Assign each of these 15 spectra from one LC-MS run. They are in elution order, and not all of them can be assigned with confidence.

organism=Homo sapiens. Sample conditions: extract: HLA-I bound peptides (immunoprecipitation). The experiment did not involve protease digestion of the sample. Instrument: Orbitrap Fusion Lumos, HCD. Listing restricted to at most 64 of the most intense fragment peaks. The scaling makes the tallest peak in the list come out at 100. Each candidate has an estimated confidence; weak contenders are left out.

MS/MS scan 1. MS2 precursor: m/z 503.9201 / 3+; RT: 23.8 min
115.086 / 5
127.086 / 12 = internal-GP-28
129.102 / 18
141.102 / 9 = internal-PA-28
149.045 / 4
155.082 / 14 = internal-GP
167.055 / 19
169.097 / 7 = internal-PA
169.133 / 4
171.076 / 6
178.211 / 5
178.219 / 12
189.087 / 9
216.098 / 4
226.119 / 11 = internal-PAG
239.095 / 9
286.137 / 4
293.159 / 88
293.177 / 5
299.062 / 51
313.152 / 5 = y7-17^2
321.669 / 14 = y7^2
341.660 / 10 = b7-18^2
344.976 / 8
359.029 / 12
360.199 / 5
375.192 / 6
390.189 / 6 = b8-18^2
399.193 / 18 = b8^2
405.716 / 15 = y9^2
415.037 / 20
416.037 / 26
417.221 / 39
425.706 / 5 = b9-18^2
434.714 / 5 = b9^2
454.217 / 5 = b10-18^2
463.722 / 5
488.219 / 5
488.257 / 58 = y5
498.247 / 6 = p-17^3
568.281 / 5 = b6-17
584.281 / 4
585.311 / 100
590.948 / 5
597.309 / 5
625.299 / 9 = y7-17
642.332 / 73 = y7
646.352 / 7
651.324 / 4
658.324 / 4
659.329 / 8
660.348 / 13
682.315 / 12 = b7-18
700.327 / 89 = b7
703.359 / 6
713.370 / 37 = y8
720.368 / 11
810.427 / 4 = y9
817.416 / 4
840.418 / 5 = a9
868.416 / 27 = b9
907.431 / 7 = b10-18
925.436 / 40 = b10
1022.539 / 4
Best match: QAEAKGDPAGPRGEAG-[Amidated] [more likely than not]

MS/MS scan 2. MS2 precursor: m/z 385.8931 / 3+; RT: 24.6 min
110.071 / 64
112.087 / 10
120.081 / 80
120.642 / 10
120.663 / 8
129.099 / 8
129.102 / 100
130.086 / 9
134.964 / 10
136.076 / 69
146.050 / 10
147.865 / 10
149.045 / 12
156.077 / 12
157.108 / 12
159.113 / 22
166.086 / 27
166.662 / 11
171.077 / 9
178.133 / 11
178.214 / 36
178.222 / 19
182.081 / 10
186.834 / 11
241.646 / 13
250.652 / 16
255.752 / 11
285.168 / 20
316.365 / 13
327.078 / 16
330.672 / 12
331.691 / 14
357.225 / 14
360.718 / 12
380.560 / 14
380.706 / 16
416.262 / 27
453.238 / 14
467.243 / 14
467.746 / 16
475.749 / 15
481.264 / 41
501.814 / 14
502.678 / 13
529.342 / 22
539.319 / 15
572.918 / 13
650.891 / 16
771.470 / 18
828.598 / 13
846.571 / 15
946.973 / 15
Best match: no peptide assigned

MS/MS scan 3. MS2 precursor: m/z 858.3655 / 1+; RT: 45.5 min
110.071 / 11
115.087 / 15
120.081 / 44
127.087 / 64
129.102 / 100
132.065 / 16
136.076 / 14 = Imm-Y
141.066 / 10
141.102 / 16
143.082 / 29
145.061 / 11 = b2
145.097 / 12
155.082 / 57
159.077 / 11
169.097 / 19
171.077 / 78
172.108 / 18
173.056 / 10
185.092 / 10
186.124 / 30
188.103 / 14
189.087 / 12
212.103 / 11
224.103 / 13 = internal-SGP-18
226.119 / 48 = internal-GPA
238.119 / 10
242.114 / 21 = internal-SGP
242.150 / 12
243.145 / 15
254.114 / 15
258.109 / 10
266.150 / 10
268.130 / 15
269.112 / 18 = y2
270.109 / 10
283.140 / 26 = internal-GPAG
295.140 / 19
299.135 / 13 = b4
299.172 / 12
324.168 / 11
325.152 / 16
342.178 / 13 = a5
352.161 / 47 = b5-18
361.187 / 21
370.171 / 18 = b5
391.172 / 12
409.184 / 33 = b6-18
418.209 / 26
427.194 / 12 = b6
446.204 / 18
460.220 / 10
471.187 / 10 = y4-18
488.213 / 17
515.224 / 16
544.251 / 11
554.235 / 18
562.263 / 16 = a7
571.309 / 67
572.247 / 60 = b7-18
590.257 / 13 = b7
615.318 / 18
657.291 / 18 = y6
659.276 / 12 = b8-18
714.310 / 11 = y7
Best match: GSGPAGYSY [highly likely]
Explained intensity: 30%

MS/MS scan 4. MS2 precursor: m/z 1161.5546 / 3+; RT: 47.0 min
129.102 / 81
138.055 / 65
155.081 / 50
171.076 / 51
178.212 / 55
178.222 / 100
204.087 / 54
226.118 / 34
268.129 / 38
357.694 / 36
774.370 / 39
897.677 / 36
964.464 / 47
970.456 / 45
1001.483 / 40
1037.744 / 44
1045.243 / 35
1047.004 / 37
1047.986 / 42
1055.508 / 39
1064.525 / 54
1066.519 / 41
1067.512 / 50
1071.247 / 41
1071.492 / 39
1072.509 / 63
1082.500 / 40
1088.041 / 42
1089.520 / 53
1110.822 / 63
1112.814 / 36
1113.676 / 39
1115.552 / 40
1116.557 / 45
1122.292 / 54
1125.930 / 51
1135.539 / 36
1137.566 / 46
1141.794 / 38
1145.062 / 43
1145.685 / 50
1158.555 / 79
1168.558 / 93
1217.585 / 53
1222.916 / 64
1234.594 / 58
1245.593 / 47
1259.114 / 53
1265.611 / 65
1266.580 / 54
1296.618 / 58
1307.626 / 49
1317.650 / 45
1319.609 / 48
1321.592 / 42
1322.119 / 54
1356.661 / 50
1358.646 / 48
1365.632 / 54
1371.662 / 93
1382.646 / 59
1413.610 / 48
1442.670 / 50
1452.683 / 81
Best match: unassigned

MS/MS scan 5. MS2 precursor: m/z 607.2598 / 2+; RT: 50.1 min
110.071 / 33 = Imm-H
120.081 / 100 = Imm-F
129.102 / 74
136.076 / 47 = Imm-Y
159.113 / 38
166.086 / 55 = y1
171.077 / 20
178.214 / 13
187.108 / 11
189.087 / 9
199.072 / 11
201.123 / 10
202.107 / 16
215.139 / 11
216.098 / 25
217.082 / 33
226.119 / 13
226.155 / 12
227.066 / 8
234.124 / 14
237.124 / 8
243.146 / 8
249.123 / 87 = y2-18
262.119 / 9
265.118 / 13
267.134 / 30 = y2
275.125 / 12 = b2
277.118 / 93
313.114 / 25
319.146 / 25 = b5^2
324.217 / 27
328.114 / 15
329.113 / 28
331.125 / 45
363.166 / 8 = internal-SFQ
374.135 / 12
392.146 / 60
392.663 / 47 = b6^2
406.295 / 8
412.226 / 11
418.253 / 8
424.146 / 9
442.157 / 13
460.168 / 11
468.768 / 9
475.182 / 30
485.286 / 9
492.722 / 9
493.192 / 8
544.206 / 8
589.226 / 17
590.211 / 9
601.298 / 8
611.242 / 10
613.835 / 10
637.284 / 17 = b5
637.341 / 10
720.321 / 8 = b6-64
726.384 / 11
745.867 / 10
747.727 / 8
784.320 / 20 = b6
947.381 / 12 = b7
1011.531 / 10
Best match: HHSFQM[Oxidation]YTF [highly likely]
Explained intensity: 36%

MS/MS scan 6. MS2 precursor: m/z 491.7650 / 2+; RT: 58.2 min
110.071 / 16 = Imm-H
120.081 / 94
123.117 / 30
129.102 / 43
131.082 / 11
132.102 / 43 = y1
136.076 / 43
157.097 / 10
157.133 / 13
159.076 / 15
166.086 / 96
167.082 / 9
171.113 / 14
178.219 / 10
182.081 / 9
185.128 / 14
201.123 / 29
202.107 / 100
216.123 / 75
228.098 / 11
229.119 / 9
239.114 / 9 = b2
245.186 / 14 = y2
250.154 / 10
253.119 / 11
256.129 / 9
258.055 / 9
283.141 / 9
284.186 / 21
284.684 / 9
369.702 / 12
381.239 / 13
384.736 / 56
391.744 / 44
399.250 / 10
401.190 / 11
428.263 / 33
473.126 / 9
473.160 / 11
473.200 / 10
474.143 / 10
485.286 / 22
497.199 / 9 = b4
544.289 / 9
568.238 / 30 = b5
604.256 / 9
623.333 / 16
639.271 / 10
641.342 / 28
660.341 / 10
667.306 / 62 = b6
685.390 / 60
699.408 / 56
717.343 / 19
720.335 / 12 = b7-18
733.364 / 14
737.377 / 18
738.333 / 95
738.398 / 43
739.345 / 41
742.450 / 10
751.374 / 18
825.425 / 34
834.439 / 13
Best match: THEEAVAIL [highly likely]
Explained intensity: 12%

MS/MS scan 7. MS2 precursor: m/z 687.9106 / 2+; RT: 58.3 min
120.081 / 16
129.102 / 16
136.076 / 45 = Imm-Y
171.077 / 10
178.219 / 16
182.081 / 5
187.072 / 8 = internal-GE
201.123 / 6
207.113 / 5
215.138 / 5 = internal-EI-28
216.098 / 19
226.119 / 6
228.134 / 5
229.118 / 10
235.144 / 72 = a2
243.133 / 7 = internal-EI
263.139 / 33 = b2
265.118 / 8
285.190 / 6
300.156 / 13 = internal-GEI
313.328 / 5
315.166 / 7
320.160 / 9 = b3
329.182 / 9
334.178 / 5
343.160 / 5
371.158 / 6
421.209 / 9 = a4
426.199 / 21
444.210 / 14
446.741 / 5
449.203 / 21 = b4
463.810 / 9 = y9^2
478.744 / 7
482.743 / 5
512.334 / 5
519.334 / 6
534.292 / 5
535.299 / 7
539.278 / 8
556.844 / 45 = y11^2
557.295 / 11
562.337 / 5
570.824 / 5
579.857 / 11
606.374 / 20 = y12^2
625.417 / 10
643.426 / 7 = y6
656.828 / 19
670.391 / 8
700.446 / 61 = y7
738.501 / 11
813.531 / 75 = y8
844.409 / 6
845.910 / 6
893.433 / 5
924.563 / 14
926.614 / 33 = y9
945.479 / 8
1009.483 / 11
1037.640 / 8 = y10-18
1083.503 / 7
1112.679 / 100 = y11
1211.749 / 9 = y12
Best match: YVGEIIGKRGIIG [highly likely]
Explained intensity: 60%

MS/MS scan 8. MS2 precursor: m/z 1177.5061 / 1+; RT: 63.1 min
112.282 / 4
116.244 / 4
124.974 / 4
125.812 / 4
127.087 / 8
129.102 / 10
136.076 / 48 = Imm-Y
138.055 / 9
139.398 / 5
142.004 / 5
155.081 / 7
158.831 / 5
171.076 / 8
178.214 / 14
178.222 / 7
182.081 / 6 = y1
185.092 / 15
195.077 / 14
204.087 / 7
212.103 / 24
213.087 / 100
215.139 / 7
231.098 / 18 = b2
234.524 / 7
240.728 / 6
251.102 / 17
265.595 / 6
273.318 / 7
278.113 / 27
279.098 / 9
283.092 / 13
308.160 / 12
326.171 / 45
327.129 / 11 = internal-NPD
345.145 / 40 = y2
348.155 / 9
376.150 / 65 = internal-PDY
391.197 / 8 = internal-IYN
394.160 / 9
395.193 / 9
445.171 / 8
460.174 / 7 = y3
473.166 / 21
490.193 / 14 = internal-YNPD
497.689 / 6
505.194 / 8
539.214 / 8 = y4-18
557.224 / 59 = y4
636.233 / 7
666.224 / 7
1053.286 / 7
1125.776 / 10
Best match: ETIYNPDYY [highly likely]
Explained intensity: 36%

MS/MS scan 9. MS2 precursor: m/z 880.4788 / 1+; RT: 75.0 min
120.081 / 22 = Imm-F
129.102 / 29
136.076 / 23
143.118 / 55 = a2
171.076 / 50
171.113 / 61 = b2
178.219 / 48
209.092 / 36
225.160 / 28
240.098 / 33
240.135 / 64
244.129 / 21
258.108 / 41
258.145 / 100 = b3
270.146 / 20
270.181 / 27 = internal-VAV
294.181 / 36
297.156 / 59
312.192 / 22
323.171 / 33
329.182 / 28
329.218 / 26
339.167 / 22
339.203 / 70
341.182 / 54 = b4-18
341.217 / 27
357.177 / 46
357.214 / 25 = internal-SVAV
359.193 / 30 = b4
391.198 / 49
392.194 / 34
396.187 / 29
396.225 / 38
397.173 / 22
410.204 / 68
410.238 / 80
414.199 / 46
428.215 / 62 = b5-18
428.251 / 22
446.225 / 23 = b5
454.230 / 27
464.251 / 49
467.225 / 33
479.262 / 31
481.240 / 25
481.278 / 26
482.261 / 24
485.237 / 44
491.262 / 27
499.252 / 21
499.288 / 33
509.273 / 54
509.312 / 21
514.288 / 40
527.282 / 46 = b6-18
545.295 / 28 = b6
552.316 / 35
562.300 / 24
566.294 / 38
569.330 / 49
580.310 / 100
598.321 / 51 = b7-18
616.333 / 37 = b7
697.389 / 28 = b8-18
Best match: GLSTSVAVF [highly likely]
Explained intensity: 26%

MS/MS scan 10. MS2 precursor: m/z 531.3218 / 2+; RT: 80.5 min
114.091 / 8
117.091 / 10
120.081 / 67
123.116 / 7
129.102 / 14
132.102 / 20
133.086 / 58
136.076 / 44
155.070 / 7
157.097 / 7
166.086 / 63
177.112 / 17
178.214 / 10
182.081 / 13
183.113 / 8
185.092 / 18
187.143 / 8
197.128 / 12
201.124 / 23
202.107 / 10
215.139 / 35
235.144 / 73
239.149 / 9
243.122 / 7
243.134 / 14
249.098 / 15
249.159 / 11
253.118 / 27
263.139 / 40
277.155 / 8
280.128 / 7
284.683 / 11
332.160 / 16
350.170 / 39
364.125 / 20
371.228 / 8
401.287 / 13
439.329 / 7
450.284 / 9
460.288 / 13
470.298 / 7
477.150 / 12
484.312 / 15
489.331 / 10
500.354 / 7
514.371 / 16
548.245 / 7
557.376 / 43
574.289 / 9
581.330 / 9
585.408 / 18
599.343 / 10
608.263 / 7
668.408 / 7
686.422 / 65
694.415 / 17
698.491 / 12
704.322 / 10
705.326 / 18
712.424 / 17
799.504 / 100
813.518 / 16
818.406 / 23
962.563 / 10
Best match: unknown

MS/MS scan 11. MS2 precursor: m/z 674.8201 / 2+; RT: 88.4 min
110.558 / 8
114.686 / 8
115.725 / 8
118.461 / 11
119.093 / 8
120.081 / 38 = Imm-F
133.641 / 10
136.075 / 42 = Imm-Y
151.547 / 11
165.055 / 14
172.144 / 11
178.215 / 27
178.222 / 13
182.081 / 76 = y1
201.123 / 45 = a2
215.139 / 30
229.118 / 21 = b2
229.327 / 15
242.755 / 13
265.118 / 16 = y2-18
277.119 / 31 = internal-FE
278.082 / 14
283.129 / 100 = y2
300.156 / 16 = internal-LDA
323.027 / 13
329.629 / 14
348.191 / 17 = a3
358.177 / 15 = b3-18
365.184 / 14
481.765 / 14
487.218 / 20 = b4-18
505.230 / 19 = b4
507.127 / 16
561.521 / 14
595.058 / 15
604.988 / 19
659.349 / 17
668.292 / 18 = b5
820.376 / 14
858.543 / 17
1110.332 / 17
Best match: EVFEYLDAVTY [highly likely]
Explained intensity: 55%

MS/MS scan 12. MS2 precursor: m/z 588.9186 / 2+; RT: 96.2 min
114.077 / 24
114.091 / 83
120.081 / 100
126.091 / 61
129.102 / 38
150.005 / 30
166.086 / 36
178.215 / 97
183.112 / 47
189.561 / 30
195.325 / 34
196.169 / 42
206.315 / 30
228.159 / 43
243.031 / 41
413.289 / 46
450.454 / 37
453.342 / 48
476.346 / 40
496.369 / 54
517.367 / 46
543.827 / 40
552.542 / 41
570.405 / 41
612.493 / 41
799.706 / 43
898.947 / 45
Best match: unknown

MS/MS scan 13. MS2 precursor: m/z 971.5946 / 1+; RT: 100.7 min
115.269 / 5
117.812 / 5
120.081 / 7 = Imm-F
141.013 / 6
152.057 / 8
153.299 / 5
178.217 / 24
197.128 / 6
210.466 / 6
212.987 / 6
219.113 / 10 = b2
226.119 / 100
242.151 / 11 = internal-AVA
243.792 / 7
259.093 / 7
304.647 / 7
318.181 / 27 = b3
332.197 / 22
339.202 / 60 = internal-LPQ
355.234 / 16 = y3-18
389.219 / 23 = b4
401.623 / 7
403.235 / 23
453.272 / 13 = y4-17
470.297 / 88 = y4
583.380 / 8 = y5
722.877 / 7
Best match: FAVALPQLL [highly likely]
Explained intensity: 51%

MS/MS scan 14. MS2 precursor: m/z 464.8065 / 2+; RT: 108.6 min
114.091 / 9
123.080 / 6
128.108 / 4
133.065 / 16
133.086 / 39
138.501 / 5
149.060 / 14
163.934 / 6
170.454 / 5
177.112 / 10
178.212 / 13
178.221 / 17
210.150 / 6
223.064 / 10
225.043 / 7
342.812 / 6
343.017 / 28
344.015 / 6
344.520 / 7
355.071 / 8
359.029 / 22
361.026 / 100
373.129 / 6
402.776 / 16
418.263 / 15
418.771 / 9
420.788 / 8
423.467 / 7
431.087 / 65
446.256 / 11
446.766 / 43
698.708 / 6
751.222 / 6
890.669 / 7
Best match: no peptide assigned

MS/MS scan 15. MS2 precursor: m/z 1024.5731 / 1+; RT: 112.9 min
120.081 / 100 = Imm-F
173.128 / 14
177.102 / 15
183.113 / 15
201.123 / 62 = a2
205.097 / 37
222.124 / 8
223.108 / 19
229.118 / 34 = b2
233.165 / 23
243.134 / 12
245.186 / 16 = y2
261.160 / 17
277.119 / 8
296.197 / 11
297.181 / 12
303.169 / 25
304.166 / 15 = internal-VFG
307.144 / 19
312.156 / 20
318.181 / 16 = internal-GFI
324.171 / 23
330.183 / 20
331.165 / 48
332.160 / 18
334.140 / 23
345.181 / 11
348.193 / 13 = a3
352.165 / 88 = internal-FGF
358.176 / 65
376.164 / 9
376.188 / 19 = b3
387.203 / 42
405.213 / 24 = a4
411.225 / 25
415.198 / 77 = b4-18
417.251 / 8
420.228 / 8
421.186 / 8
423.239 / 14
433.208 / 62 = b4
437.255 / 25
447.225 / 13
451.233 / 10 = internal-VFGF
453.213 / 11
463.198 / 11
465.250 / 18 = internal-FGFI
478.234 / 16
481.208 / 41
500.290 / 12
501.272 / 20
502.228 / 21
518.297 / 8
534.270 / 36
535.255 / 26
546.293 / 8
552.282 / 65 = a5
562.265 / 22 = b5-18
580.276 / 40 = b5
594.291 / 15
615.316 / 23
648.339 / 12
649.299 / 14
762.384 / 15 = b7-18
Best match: EVFGFISLL [highly likely]
Explained intensity: 44%